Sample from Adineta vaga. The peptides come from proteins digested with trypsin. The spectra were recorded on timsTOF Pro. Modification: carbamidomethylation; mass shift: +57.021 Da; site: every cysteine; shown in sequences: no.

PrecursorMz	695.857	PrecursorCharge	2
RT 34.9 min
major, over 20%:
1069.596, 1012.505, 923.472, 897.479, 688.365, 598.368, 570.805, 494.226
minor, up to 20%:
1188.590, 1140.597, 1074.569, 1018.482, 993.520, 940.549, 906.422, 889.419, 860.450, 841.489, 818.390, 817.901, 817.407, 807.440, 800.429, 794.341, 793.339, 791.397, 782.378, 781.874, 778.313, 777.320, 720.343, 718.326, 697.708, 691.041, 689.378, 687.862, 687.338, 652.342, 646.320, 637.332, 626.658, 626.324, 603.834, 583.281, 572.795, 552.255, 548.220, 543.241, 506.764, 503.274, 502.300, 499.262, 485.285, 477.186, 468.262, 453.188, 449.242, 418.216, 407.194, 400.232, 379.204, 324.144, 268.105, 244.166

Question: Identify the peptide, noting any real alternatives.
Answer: SYKDPSDIPNVR
Confidence in the match: 0.99

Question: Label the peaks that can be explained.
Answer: 379.204 -> b3 | 407.194 -> int. YKD | 449.242 -> y8²⁺ | 468.262 -> y4-NH3 | 485.285 -> y4 | 494.226 -> b4 | 506.764 -> y9²⁺ | 570.805 -> y10²⁺ | 598.368 -> y5 | 652.342 -> y11²⁺ | 687.338 -> prec-NH3²⁺ | 793.339 -> b7 | 800.429 -> y7 | 897.479 -> y8 | 906.422 -> b8 | 1012.505 -> y9 | 1140.597 -> y10

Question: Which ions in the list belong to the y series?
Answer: y4, y5, y7, y8, y9, y10 and y11.

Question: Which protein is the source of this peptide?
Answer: propionyl-CoA carboxylase (JYZ213_LOCUS39092, A0A815MG76, Adineta steineri), residues 447 to 458 (shared; other genes: 1).